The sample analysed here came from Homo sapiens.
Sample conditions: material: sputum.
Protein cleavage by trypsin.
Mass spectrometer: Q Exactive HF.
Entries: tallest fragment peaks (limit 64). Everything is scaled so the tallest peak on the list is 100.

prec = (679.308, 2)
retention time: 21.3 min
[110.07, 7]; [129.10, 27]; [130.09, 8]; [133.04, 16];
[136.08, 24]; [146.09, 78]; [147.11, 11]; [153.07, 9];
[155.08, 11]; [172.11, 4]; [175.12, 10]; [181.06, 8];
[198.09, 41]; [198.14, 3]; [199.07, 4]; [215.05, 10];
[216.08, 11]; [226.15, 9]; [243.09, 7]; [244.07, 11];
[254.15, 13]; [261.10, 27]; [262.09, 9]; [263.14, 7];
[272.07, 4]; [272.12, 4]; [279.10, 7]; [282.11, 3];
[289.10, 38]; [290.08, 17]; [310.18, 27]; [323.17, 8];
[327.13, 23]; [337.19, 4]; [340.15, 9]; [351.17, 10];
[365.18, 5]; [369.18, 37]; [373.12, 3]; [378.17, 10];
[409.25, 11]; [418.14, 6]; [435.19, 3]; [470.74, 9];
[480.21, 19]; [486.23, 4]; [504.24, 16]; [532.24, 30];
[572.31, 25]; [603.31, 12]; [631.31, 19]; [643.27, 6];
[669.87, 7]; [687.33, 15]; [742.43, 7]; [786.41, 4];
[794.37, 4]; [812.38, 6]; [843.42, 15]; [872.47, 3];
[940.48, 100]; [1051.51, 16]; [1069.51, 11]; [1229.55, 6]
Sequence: [+57.0215]-AC[+57.0215]EPGVDYVYK, probability 0.80
Precursor neutral mass: 1356.601 Da
Fragment ions: 147.11 y1, 310.18 y2, 409.25 y3, 572.31 y4, 687.33 y5, 786.41 y6, 843.42 y7, 940.48 y8, 470.74 y8 2+, 1069.51 y9, 1229.55 y10, 289.10 b2, 418.14 b3, 129.10 y1-H2O, 130.09 y1-NH3, 1051.51 y9-H2O, 261.10 a2, 254.15 PGV internal, 272.12 GVD internal, 369.18 PGVD internal, 378.17 VDY internal, 435.19 GVDY internal, 532.24 PGVDY internal, 631.31 PGVDYV internal, 133.04 imm C(cam), 136.08 imm Y